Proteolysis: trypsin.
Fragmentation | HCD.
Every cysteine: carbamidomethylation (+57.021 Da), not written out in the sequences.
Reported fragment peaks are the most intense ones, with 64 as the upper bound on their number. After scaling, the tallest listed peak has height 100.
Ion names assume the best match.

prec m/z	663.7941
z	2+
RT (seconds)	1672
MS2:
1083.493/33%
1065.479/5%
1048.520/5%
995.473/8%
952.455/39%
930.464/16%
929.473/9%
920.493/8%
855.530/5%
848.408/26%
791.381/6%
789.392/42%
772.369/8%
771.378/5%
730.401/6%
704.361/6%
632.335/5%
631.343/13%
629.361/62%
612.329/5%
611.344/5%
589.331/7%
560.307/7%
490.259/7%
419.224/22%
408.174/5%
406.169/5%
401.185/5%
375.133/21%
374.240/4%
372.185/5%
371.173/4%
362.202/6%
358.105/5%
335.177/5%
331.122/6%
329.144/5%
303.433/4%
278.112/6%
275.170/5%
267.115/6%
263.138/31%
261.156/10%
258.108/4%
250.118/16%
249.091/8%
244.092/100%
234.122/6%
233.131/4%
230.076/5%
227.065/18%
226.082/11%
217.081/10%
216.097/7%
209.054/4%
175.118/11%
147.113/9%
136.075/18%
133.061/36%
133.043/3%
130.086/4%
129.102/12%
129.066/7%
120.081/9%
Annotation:
147.11: y1 +K
261.16: y2 +N
362.20: y3 +T
419.22: y4 +G
629.36: y6 +PL
789.39: y7 +C
952.46: y8 +Y
1083.49: y9 +M
244.09: b2 +DQ
375.13: b3 +M
129.10: y1-18
130.09: y1-17
611.34: y6-18
612.33: y6-17
771.38: y7-18
772.37: y7-17
1065.48: y9-18
226.08: b2-18
227.07: b2-17
358.11: b3-17
216.10: a2
371.17: internal CPL
133.04: imm C(cam)
136.08: imm Y
Interpretation: DQMYCPLGTNK, near certain
Modified residues: only the fixed ones
Monoisotopic mass: 1325.5744 Da
Neutral mass: 1325.574 Da
Order not fixed by the main ion series: D1-Q2, P6-L7